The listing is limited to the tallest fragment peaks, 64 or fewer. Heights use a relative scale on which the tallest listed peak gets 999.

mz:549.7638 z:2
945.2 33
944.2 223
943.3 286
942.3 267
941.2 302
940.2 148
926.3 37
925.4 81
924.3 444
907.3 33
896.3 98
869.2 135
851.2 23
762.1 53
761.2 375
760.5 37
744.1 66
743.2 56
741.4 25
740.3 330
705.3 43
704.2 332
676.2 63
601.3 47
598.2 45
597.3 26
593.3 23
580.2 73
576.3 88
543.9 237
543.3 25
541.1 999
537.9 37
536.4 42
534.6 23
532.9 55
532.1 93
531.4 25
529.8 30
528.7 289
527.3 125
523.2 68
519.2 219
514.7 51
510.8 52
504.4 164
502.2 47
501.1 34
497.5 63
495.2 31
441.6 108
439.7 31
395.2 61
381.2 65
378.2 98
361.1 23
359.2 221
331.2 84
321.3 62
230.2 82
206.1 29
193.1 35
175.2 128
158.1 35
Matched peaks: y1-NH3 158.1; y1 175.2; a1 331.2; b1 359.2; y3-NH3 378.2; y3 395.2; b2-H2O 501.1; b2 519.2; y4 523.2; parent-H2O²⁺ 541.1; b3 576.3; y5 580.2; b4 704.2; b4 iso1 705.3; y6 740.3; y6 iso1 741.4; b5-H2O 743.2; b5 761.2; b5 iso1 762.1; a6 896.3; b6-NH3 907.3; b6 924.3; b6 iso1 925.4
Shortlist:
* [TMT6plex]-EC[Carbamidomethyl]GQGYR | high, 99%
Modified residues: a TMT 6/10/11-plex tag on the N-terminus and carbamidomethylation on C2; Monoisotopic mass: 1097.5127 Da; Precursor mass error: +0.3 ppm; Share of listed intensity explained: 53%; From protein: Thrombospondin type-1 domain-containing protein 7A (Thsd7a, Q69ZU6); Measured neutral mass: 1097.513 Da; Residues the ladder does not order: none

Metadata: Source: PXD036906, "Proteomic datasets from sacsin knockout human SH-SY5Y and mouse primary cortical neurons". The sample derives from Mus musculus. Digestion protease: trypsin. The fragmentation method was CID. MS2 resolution: low (0.5 m/z tolerance).